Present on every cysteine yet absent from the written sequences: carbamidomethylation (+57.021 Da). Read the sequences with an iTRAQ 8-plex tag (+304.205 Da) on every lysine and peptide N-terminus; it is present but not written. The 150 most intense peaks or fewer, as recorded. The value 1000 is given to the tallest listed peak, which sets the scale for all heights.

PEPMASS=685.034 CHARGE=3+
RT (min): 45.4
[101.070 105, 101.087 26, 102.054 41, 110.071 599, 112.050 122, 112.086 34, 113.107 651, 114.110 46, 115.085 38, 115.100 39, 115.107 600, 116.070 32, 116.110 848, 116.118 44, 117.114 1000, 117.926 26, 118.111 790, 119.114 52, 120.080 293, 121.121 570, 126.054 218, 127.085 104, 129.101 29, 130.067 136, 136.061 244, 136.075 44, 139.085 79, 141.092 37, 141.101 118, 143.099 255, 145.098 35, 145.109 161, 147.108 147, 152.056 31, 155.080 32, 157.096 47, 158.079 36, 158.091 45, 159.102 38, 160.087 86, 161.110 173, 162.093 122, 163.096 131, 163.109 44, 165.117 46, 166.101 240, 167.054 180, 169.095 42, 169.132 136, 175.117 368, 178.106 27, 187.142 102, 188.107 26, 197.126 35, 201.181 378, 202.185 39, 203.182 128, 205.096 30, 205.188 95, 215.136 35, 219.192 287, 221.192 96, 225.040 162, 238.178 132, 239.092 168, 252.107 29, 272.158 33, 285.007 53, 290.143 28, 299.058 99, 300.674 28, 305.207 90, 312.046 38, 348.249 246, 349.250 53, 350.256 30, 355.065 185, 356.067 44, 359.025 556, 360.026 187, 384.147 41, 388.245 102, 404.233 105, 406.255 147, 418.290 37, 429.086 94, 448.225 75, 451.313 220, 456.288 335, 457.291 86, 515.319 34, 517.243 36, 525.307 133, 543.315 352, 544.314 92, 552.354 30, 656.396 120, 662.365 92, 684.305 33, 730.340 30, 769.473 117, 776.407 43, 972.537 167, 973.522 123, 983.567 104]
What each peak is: 175.12 y1 | 456.29 y4 | 406.26 b1 | 543.32 b2 | 272.16 b2 2+ | 656.40 b3 | 769.47 b4 | 983.57 b6 | 158.09 y1-NH3 | 662.37 y6-H3PO4 | 776.41 y7-H3PO4 | 972.54 y9-H3PO4 | 525.31 b2-H2O | 515.32 a2 | 448.23 int. PVNH | 110.07 H immonium | 112.09 R-NH3 immonium | 305.21 whole tag | 113.11 reporter ion | 114.11 reporter ion | 115.11 reporter ion | 116.11 reporter ion | 116.12 reporter ion | 117.11 reporter ion | 118.11 reporter ion | 119.11 reporter ion | 121.12 reporter ion | 457.29 y4 13C | 544.31 b2 13C
Peptide call: THLLVDPVNHS(ph)PALR
Estimated confidence: very high
Chemical formula: C81[13C]7H146N26[15N]O27P | Monoisotopic mass: 2052.0824 Da | Intensity explained: 49% | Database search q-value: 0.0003 | Observed mass: 2052.080 Da

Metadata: Species sampled: Drosophila melanogaster. Recorded for this sample: material: male reproductive system (testis, accessory gland, ejaculatory duct, ejaculatory bulb); extract: TiO2 phosphopeptide enrichment; mixed conditions: Wolbachia wMel-infected and uninfected males, 3 replicates each. Digestion enzyme: trypsin. Peptides were fragmented with HCD and the spectra were recorded on Q Exactive HF.